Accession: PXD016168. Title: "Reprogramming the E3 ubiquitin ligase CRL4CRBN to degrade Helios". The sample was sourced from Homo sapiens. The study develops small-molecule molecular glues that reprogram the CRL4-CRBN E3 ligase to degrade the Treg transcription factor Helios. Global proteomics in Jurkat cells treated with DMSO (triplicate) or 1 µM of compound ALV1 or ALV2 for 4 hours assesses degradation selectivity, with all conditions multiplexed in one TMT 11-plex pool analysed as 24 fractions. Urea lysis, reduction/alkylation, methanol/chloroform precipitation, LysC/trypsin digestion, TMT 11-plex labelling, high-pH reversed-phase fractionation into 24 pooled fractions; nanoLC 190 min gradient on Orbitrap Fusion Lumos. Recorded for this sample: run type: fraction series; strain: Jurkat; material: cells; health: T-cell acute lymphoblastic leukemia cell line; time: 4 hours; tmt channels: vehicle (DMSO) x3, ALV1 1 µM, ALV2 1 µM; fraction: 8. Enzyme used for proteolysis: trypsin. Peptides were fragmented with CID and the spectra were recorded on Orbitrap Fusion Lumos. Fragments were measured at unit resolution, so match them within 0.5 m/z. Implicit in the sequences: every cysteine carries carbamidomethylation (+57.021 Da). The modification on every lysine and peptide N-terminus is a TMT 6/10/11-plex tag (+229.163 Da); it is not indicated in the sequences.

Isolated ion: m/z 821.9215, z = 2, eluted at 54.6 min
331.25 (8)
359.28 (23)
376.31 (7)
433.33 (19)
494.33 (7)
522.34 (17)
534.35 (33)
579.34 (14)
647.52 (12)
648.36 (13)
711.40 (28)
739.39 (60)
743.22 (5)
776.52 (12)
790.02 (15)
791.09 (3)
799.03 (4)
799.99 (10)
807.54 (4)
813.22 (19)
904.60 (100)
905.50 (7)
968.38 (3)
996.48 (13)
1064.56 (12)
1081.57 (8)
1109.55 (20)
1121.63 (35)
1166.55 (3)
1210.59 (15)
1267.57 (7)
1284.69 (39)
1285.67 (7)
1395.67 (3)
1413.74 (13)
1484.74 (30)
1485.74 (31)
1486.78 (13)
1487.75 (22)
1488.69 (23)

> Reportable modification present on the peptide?
No, none to report.

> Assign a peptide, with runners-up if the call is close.
EYGCPCITGK
Assignment confidence: 0.99

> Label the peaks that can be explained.
376.31 (y1); 433.33 (y2); 534.35 (y3); 647.52 (y4); 807.54 (y5); 904.60 (y6); 1064.56 (y7); 1121.63 (y8); 1284.69 (y9); 359.28 (b1); 522.34 (b2); 579.34 (b3); 739.39 (b4); 996.48 (b6); 1109.55 (b7); 1210.59 (b8); 1267.57 (b9); 331.25 (a1); 494.33 (a2); 711.40 (a4); 968.38 (a6); 1081.57 (a7); 813.22 (precursor-H2O 2+); 905.50 (y6 isotope); 1285.67 (y9 isotope)

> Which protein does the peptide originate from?
Elongation factor G, mitochondrial (GFM1, Q96RP9), residues 511 to 520.

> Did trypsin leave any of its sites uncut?
None present.

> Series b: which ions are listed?
b1, b2, b3, b4, b6, b7, b8 and b9.